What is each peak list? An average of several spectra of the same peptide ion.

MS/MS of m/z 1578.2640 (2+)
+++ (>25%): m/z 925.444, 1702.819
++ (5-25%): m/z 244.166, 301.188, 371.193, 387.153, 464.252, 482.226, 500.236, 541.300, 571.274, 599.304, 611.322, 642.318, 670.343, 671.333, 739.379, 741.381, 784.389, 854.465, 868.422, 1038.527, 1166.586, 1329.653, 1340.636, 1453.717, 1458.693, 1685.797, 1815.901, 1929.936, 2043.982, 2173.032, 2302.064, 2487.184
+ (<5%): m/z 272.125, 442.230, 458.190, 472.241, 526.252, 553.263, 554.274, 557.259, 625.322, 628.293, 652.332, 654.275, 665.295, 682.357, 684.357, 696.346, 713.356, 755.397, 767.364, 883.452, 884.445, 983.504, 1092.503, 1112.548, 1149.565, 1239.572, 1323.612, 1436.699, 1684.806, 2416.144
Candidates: {"AEADLAVALEENNIPFEYQLGEGAFYGPK": "high, 99%"}
PTMs: none; Elemental formula: C144H211N33O47; Calculated mass: 3154.5135 Da; Explained intensity: 80%; Source protein: Threonine--tRNA ligase (thrS, P0A8M3); Organism: Escherichia coli
Fragment annotation:
* 244.17 = y_2
* 272.13 = b_3
* 301.19 = y_3
* 371.19 = ADLA internal
* 387.15 = b_4
* 464.25 = y_4
* 472.24 = a_5
* 482.23 = b_5-H2O
* 500.24 = b_5
* 553.26 = b_6-H2O
* 571.27 = b_6
* 611.32 = y_5
* 652.33 = b_7-H2O
* 665.30 = PFEYQ internal
* 670.34 = b_7
* 682.36 = y_6
* 739.38 = y_7
* 741.38 = b_8
* 854.47 = b_9
* 868.42 = y_8
* 925.44 = y_9
* 983.50 = b_10
* 1038.53 = y_10
* 1112.55 = b_11
* 1149.57 = y_11-NH3
* 1166.59 = y_11
* 1323.61 = b_13-NH3
* 1329.65 = y_12
* 1340.64 = b_13
* 1436.70 = b_14-NH3
* 1453.72 = b_14
* 1458.69 = y_13
* 1684.81 = y_15-H2O
* 1685.80 = y_15-NH3
* 1702.82 = y_15
* 1815.90 = y_16
* 1929.94 = y_17
* 2043.98 = y_18
* 2173.03 = y_19
* 2302.06 = y_20

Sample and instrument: Sample: Escherichia coli. These are HCD spectra.